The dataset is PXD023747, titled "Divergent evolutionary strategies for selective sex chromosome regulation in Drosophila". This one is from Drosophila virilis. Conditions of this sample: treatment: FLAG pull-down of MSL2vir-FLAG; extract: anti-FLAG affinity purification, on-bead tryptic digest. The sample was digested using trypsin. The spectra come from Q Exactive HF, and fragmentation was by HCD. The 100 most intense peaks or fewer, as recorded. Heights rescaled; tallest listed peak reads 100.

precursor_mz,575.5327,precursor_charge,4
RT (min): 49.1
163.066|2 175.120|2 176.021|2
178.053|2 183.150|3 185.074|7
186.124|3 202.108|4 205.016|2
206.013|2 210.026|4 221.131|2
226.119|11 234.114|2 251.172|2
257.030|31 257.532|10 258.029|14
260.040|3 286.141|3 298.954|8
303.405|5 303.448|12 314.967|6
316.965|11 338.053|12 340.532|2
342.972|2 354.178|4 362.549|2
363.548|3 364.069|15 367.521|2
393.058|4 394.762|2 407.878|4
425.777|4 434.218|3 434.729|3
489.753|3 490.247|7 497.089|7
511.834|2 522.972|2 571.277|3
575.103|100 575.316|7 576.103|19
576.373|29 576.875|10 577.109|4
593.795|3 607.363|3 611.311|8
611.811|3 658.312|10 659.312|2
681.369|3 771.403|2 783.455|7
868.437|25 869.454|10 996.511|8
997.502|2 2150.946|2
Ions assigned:
- y1 +R, 175.120
- y3 +MQ, 434.218
- y4 +H, 571.277
- y4++, 286.141
- y5 +S, 658.312
- y6 +L, 771.403
- y7 +P, 868.437
- y7++, 434.729
- y8 +Q, 996.511
- y10++ +PQ, 611.311
- y10+++, 407.878
- b2 +GK, 186.124
- y8-H2O++, 489.753
- y8-NH3++, 490.247
- internal-PQQ, 354.178
- y10++ isotope, 611.811
- y5 isotope, 659.312
Best candidate: GKEMAKGDFNPQQPLSHMQR
ID confidence: good
Competing matches: none close
PTMs: none; Mass error: +0.8 ppm; Backbone bonds with an ion: 9 of 19; Protein: Cytokine-like nuclear factor N-PAC (Dvir\GJ17926, A0A0Q9W7W0); Species: Drosophila virilis; Neutral mass: 2298.102 Da; Order not shown by the fragments: G1-K2, E3-N10, P11-Q12, M18-Q19